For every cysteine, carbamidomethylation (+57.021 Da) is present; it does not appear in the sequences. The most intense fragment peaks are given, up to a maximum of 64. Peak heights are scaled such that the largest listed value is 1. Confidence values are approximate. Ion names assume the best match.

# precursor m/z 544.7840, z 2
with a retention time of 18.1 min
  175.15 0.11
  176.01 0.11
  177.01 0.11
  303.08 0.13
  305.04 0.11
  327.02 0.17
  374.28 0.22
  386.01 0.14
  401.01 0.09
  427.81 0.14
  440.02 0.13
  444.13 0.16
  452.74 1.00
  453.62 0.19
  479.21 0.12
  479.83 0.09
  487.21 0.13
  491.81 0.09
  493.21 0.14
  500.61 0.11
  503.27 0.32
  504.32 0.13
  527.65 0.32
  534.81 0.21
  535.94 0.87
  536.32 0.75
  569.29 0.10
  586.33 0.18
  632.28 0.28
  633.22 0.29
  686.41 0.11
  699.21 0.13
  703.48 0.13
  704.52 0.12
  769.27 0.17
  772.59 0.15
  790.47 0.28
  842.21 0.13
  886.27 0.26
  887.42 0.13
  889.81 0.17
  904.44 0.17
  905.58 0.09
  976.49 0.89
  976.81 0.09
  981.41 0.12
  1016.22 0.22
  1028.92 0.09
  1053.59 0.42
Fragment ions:
- 452.74: y8++
- 535.94: parent-H2O++
- 503.27: y4
- 790.47: y7
- 632.28: y5
- 374.28: y3
- 586.33: b6
- 769.27: b8-NH3
- 904.44: y8
- 386.01: b4
- 703.48: y6
- 303.08: y2
- 504.32: y4 isotope
- 175.15: y1
- 686.41: y6-NH3
- 569.29: b6-NH3
- 905.58: y8 isotope
Candidate sequences:
1. LANSAEEAKR - high, 99%
Precursor mass error: -8.0 ppm
Backbone bonds with an ion: 8 of 9
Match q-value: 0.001
Residues the ladder does not order: L1-A2

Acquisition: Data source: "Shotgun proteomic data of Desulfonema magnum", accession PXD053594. Organism of origin: Desulfonema magnum str. Montpellier. Recorded for this sample: material: cells; medium: succinate; extract: whole-cell lysate, in-solution tryptic digest (shotgun). Proteolysis was carried out with trypsin. Which instrument? Bruker Daltonics amaZon series. Fragment m/z values are accurate only to about 0.5.